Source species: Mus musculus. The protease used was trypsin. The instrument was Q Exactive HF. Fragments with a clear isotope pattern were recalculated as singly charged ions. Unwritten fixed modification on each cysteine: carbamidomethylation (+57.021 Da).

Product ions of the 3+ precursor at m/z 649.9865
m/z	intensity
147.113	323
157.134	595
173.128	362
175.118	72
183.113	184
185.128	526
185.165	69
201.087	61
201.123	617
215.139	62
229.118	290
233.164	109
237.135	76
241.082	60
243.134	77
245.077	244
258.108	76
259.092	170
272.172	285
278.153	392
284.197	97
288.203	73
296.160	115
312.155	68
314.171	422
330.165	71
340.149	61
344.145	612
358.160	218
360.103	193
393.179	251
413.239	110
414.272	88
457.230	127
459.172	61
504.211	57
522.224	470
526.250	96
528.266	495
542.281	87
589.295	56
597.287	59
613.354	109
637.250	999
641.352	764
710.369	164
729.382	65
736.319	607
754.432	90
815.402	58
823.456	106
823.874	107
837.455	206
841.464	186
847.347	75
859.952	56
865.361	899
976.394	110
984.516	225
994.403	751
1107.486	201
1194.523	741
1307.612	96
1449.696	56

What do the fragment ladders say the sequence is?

The 3+ precursor ion, m/z 649.9865, has neutral mass 1946.938 Da.

y series, C-terminal end first, starting from the mass of water plus a proton (19.018):
y1 147.113: +128.095 = K
y2 278.153: +131.040 = M
y3 393.179: +115.026 = D
y4 522.224: +129.045 = E
y5 637.250: +115.026 = D
y6 736.319: +99.069 = V
y7 865.361: +129.042 = E
y8 994.403: +129.042 = E
y9 1107.486: +113.083 = L/I
y10 1194.523: +87.037 = S
y11 1307.612: +113.089 = L/I
What remains between the final y ion and the whole peptide (MH+)? 640.33 = a stretch that the mass alone does not identify

b ladder (N-terminus first), start = proton (1.007):
b2 185.128: +184.121 = a gap that fits A + L/I (order open)
b3 284.197: +99.069 = V
b4 413.239: +129.042 = E
b5 528.266: +115.027 = D
b6 641.352: +113.086 = L/I
b7 754.432: +113.080 = L/I
b8 841.464: +87.032 = S

These steps get as far as <184.121>VEDLLSLEEVDEDMK, leaving the gaps open. L is written for L/I.

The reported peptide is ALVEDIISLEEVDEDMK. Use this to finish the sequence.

The gap of 184.121 is AL, calculated 184.121.
The peptide's calculated mass is 1946.939 Da.

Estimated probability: 0.99
Matched peaks:
147.113 y1
157.134 a2
173.128 int. IS-CO
183.113 int. IS-H2O
185.128 b2
201.123 int. IS
215.139 int. LE-CO
229.118 int. VE
241.082 int. EE-H2O
243.134 int. LE
245.077 int. ED
259.092 int. EE
278.153 y2
284.197 b3
312.155 int. SLE-H2O
330.165 int. SLE
340.149 int. EDI-H2O
344.145 int. VED
358.160 int. EDI
360.103 int. DED
393.179 y3
413.239 b4
457.230 int. LVED
459.172 int. VDED
504.211 y4-H2O
522.224 y4
528.266 b5
613.354 a6
637.250 y5
641.352 b6
736.319 y6
754.432 b7
823.456 b8-H2O
823.874 y14-H2O^2+
841.464 b8
847.347 y7-H2O
865.361 y7
976.394 y8-H2O
994.403 y8
1107.486 y9
1194.523 y10
1307.612 y11